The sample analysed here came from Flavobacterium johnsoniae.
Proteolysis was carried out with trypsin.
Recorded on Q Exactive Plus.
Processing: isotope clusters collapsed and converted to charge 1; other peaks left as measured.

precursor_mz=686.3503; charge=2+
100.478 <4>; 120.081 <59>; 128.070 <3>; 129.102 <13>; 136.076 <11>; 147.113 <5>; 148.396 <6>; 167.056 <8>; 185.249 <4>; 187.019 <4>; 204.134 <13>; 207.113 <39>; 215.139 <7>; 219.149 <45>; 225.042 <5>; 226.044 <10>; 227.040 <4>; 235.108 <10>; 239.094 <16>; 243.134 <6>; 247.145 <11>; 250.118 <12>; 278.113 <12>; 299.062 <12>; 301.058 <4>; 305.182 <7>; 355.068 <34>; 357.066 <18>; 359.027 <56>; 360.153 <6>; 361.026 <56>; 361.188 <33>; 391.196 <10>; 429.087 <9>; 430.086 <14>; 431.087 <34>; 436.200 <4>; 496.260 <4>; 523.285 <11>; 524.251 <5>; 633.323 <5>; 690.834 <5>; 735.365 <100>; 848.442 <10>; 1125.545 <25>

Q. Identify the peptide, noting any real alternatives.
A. {"FVNYIPDFASAK": 0.99}

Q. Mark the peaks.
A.
147.113: y(1)+
305.182: y(3)+
523.285: y(5)+
735.365: y(7)+
848.442: y(8)+
1125.545: y(10)+
247.145: b(2)+
361.188: b(3)+
524.251: b(4)+
129.102: y(1)-H2O+
219.149: a(2)+
250.118: int. NY-CO
278.113: int. NY
360.153: int. PDF
391.196: int. NYI
120.081: imm(F)
136.076: imm(Y)

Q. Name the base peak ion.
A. What appears at m/z 735.365 is y(7)+, namely the last 7 residues (PDFASAK), charge 1+.